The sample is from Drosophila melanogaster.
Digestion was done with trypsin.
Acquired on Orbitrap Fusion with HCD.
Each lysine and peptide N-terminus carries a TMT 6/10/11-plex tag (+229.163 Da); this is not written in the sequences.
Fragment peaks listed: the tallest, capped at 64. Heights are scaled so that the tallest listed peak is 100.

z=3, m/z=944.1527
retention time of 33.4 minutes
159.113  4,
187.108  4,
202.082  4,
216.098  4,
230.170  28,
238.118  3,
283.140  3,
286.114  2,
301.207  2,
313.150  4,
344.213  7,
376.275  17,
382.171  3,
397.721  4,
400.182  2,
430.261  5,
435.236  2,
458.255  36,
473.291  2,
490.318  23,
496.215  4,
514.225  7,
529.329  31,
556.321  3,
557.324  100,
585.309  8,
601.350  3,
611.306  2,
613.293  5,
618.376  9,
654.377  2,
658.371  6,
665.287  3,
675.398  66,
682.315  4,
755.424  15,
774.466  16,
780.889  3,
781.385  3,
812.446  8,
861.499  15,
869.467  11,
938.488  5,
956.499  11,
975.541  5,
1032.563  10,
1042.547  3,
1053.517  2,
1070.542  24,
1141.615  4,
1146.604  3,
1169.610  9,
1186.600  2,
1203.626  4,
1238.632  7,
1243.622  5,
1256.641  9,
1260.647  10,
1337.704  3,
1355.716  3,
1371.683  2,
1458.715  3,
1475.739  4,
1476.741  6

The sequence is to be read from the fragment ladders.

The neutral mass of the precursor (m/z 944.1527, 3+) is 2829.436 Da.

y series, C-terminal end first, starting from the mass of water plus a proton (19.018):
y1 376.275: +357.257 = K(+229.16)
y2 490.318: +114.043 = N
y3 618.376: +128.058 = Q
y4 675.398: +57.022 = G
y5 774.466: +99.068 = V
y6 861.499: +87.033 = S
y7 975.541: +114.042 = N
y8 1032.563: +57.022 = G
y9 1146.604: +114.041 = N
y10 1203.626: +57.022 = G
y11 1260.647: +57.021 = G
y13 1475.739: +215.092 = a gap that could be N + T, or Q + S
The gap from the last y ion to the whole peptide (MH+) is 1354.70, which corresponds to an open gap

Starting from a proton (1.007), the b series reads from the N-terminus:
b1 344.213: +343.206 = N with the terminal +229.16
b2 458.255: +114.042 = N
b3 557.324: +99.069 = V
b4 654.377: +97.053 = P
b5 755.424: +101.047 = T
b6 812.446: +57.022 = G
b7 869.467: +57.021 = G
b8 956.499: +87.032 = S
b9 1070.542: +114.043 = N
b10 1169.610: +99.068 = V
b11 1256.641: +87.031 = S
b12 1355.716: +99.075 = V

Combined: NNVPTGGSNVSV[215.092 Da]GGNGNSVGQNK. These steps give only the mass of each gap.

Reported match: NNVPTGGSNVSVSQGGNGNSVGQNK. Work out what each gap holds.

215.092 = SQ (calculated 215.091)
Its calculated mass is 2829.437 Da, and the precursor gives 2829.436.

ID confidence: 99%
Ions assigned:
mz,ion
376.275,y1+
490.318,y2+
618.376,y3+
675.398,y4+
774.466,y5+
861.499,y6+
975.541,y7+
1032.563,y8+
1146.604,y9+
1203.626,y10+
1260.647,y11+
1475.739,y13+
344.213,b1+
458.255,b2+
557.324,b3+
654.377,b4+
755.424,b5+
812.446,b6+
869.467,b7+
956.499,b8+
1070.542,b9+
1169.610,b10+
1256.641,b11+
1355.716,b12+
473.291,y2-NH3+
601.350,y3-NH3+
658.371,y4-NH3+
1186.600,y10-NH3+
1243.622,y11-NH3+
1371.683,y12-NH3+
1458.715,y13-NH3+
1053.517,b9-NH3+
1238.632,b11-H2O+
1337.704,b12-H2O+
430.261,a2+
529.329,a3+
1042.547,a9+
1141.615,a10+
159.113,int VS-CO
187.108,int VS
202.082,int SN
216.098,int SQ
286.114,int NGN
313.150,int PTGG
400.182,int PTGGS
514.225,int PTGGSN
230.170,tag ion
1476.741,y13+ iso1